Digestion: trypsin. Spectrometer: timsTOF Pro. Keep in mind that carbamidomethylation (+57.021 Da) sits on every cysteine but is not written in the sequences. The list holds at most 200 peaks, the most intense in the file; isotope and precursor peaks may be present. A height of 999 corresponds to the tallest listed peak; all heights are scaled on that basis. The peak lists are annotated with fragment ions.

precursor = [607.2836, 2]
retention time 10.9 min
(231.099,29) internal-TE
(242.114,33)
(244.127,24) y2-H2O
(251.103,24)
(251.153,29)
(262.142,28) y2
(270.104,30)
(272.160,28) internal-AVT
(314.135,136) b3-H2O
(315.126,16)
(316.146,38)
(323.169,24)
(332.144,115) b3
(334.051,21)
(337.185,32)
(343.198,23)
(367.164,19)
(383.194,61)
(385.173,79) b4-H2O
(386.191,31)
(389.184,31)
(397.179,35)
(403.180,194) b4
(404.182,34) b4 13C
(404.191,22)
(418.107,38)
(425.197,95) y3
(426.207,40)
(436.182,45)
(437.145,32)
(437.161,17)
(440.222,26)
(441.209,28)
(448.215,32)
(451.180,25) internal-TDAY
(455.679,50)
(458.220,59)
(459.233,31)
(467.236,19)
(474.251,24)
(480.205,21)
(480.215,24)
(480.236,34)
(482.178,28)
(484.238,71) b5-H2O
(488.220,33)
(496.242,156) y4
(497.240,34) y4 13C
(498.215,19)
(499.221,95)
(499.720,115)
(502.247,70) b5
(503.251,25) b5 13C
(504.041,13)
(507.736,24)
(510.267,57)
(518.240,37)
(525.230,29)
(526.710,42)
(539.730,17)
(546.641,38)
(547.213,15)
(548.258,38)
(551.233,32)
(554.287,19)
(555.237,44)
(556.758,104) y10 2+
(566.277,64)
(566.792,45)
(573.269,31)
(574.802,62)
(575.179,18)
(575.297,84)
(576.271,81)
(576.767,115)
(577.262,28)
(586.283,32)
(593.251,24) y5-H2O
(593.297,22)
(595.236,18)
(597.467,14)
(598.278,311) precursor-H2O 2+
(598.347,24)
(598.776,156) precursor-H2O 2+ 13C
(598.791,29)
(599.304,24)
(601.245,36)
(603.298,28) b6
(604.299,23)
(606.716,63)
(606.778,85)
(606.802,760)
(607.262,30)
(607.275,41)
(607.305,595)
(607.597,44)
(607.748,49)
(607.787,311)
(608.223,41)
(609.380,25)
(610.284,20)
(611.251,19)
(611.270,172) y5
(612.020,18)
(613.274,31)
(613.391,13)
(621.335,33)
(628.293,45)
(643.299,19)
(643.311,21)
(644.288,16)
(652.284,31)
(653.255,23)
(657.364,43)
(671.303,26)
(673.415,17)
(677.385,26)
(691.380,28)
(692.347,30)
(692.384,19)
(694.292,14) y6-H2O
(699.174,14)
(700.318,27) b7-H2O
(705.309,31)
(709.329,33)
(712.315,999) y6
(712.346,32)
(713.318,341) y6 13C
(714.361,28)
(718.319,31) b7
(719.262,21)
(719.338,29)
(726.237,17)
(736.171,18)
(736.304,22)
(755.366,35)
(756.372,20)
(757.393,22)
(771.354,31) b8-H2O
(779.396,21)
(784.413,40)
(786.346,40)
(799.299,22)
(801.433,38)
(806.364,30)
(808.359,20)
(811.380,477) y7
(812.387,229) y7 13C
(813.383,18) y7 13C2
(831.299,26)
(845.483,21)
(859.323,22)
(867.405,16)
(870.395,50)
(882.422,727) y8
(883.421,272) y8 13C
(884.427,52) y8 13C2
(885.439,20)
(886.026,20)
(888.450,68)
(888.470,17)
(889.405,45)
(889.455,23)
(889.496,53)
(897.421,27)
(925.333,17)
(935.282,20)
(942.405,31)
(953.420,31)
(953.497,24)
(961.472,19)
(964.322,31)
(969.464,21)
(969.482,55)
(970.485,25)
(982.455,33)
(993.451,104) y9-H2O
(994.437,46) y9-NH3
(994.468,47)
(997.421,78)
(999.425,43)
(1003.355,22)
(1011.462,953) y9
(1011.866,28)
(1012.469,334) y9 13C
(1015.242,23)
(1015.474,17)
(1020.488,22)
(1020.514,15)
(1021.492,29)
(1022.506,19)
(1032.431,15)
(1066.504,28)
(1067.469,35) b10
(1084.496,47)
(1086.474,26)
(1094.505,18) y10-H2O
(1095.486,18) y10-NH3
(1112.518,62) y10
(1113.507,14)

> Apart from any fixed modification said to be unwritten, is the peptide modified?
No, none.

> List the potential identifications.
1. TTEAVTDAYDK (confidence 0.99)
Apparently also in the isolation window: KDVDNAYM[Oxidation]IK, 2+, precursor 606.80. Ions: b3 343.198, b7 806.364, y8 969.464, y9 1084.496